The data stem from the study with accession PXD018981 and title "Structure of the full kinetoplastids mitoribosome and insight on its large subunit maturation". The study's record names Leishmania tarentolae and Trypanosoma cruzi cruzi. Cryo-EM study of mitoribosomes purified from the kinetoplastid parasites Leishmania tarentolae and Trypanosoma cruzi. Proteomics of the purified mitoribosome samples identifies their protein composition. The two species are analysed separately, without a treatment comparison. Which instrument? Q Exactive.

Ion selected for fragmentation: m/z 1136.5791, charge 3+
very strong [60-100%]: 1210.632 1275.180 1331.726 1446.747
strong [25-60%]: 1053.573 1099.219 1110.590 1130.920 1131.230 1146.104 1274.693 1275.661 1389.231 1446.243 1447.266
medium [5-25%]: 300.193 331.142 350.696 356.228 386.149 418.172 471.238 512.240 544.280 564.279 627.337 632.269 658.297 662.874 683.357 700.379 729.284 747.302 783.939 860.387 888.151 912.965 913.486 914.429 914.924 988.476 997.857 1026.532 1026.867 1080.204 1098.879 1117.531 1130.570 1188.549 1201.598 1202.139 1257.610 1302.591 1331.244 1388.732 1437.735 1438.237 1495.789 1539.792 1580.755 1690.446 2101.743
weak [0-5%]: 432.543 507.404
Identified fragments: {"700.38": "y7", "350.70": "y7^2", "913.49": "y9", "627.34": "y13^2", "662.87": "y14^2", "783.94": "y16^2", "912.97": "y18^2", "1053.57": "y21^2", "1110.59": "y22^2", "1146.10": "y23^2", "1210.63": "y24^2", "1274.69": "y25^2", "1331.24": "y26^2", "1388.73": "y27^2", "1446.24": "y28^2", "1026.53": "y30^3", "1098.88": "y32^3", "331.14": "b3", "418.17": "b4", "632.27": "b6", "747.30": "b7", "860.39": "b8", "988.48": "b9", "1117.53": "b10", "1188.55": "b11", "1302.59": "b12", "683.36": "y7-NH3", "1201.60": "y24-H2O^2", "1202.14": "y24-NH3^2", "1437.74": "y28-NH3^2", "729.28": "b7-H2O", "1130.57": "precursor-H2O^3", "1130.92": "precursor-NH3^3", "1026.87": "y30^3 M+1", "1099.22": "y32^3 M+1", "1275.18": "y25^2 M+1", "1275.66": "y25^2 M+2", "1389.23": "y27^2 M+1", "1438.24": "y28-NH3^2 M+1", "1446.75": "y28^2 M+1", "1447.27": "y28^2 M+2"}
Candidates: {"LGC[+57.0215]SVDDLKEANPAIEELEAGAVLNVPGGASRR": 0.99}
Chemical formula: C143H239N43O51S
Share of listed intensity explained: 74%
Bonds covered: 17 of 32
Residues whose order the peaks leave open: G2-C3, P13-I15, L18-E19, G21-L24, N25-V26, P27-R33